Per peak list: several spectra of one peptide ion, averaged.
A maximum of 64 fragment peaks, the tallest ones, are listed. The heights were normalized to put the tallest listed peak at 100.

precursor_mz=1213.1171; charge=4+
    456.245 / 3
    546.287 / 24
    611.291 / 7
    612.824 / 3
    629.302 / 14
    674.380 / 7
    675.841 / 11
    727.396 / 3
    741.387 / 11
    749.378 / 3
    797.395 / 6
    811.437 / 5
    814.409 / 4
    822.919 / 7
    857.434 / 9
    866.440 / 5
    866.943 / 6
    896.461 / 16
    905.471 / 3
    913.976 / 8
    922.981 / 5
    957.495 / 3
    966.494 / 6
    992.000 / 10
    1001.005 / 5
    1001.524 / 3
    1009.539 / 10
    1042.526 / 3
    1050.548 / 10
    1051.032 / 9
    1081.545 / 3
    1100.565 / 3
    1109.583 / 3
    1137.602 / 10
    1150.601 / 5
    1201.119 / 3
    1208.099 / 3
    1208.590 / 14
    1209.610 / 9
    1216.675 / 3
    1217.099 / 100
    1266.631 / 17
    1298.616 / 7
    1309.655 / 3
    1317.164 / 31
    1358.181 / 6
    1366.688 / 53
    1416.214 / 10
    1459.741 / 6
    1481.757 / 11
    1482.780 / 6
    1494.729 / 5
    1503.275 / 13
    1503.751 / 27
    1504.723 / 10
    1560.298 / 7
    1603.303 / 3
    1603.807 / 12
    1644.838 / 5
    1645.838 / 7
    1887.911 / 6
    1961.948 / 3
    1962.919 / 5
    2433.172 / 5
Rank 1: SGVHTFPAVLQSSGLYSLSSVVTVPSSSLGTQTYIC[+57.0215]NVNHKPSNTK
Certainty: very high, 99%
Share of listed intensity explained: 88%
Bonds covered: 22 of 45
Ions assigned: 546.287: y5; 611.291: b6-H2O; 612.824: b12 2+; 629.302: b6; 674.380: y6; 675.841: b14-H2O 2+; 741.387: b15 2+; 797.395: b8; 811.437: y7; 814.409: b16-NH3 2+; 822.919: b16 2+; 857.434: b17-H2O 2+; 866.440: b17 2+; 866.943: b17 2+ isotope; 896.461: b9; 913.976: b18-H2O 2+; 922.981: b18 2+; 957.495: b19-H2O 2+; 966.494: b19 2+; 1001.005: b20-H2O 2+; 1009.539: b10; 1050.548: b21-H2O 2+; 1051.032: b21-NH3 2+; 1081.545: y19 2+; 1100.565: b22-NH3 2+; 1137.602: b11; 1150.601: b23-H2O 2+; 1208.099: y22-H2O 2+; 1208.590: precursor-H2O 4+; 1217.099: y22 2+; 1266.631: y23 2+; 1298.616: y11; 1317.164: y24 2+; 1358.181: y25-NH3 2+; 1366.688: y25 2+; 1416.214: y26 2+; 1459.741: y27 2+; 1481.757: b15; 1482.780: b15 isotope; 1494.729: y28-NH3 2+; 1503.275: y28 2+; 1503.751: y28 2+ isotope; 1603.303: y30 2+; 1644.838: b16; 1645.838: b16 isotope; 1887.911: y16-NH3; 1961.948: y17; 1962.919: y17 isotope; 2433.172: y22

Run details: Peptide fragmentation: HCD.